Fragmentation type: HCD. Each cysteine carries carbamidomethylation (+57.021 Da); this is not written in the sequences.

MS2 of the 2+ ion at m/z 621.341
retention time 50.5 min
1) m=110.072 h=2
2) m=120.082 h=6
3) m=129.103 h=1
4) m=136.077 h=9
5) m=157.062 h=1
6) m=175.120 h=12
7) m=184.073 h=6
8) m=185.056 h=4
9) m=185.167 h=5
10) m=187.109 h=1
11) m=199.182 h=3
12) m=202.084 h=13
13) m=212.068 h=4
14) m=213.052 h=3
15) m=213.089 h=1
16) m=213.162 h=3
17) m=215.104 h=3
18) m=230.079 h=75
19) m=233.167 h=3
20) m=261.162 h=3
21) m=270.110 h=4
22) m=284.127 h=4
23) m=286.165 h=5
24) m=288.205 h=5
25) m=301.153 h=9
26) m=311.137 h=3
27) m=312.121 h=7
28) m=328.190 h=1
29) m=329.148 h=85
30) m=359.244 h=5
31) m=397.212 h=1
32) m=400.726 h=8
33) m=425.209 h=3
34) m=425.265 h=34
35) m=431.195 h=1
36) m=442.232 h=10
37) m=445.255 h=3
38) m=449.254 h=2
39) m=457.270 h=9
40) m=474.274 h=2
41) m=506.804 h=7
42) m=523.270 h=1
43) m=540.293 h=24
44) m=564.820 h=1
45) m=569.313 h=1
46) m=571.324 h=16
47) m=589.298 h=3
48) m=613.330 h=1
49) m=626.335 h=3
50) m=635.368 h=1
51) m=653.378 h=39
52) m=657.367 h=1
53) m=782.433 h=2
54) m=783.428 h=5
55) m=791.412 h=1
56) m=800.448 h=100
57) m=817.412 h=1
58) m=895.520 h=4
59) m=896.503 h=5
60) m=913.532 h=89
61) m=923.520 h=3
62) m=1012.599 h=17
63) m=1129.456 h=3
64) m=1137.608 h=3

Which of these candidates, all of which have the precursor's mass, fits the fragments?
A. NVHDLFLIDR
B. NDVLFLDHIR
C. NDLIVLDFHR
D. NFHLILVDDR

Result: B, NDVLFLDHIR.

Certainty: near certain
Peak assignments: 110.072 is imm. H | 120.082 is imm. F | 175.120 is y1 | 185.167 is int VL-CO | 187.109 is int DV-CO | 202.084 is a2 | 212.068 is b2-H2O | 213.052 is b2-NH3 | 213.162 is int VL | 215.104 is int DV | 230.079 is b2 | 233.167 is int LF-CO | 261.162 is int LF | 288.205 is y2 | 301.153 is a3 | 311.137 is b3-H2O | 312.121 is b3-NH3 | 328.190 is int DVL | 329.148 is b3 | 400.726 is y6²⁺ | 425.209 is b4-NH3 | 425.265 is y3 | 442.232 is b4 | 457.270 is y7²⁺ | 506.804 is y8²⁺ | 523.270 is y4-NH3 | 540.293 is y4 | 589.298 is b5 | 635.368 is y5-H2O | 653.378 is y5 | 782.433 is y6-H2O | 800.448 is y6 | 817.412 is b7 | 895.520 is y7-H2O | 896.503 is y7-NH3 | 913.532 is y7 | 1012.599 is y8